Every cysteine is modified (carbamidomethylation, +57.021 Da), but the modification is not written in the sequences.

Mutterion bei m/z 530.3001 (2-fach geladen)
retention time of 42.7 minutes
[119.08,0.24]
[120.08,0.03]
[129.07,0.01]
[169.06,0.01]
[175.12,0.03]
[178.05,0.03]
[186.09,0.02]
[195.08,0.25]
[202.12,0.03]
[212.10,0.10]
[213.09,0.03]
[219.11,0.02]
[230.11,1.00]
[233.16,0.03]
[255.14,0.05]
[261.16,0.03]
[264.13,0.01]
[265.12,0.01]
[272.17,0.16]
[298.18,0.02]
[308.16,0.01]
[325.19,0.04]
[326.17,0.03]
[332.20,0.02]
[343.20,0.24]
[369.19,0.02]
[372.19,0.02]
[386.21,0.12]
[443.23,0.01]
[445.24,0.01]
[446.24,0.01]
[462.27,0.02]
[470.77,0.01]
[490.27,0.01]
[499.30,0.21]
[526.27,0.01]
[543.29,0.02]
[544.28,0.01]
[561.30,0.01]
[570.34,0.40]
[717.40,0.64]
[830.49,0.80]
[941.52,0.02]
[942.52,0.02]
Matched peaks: [(175.12, "y1"), (272.17, "y2"), (386.21, "y3"), (499.30, "y4"), (570.34, "y5"), (717.40, "y6"), (830.49, "y7"), (230.11, "b2"), (343.20, "b3"), (490.27, "b4"), (561.30, "b5"), (255.14, "y2-NH3"), (369.19, "y3-NH3"), (941.52, "y8-NH3"), (212.10, "b2-H2O"), (213.09, "b2-NH3"), (325.19, "b3-H2O"), (326.17, "b3-NH3"), (543.29, "b5-H2O"), (202.12, "a2"), (462.27, "a4"), (219.11, "internal-FA"), (233.16, "internal-LF-CO"), (261.16, "internal-LF"), (332.20, "internal-LFA"), (446.24, "internal-FALN"), (120.08, "imm. F")]
Putative IDs:
* TQLFALNPR: high
Modifications: none; Theoretical neutral mass: 1058.5873 Da; Mass error: -1.5 ppm; Share of listed intensity explained: 85%; Bonds covered: 7 of 8; Order not shown by the fragments: T1-Q2

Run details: Sample from Homo sapiens. Peptides were generated by digestion with trypsin. Fragmentation was carried out by HCD.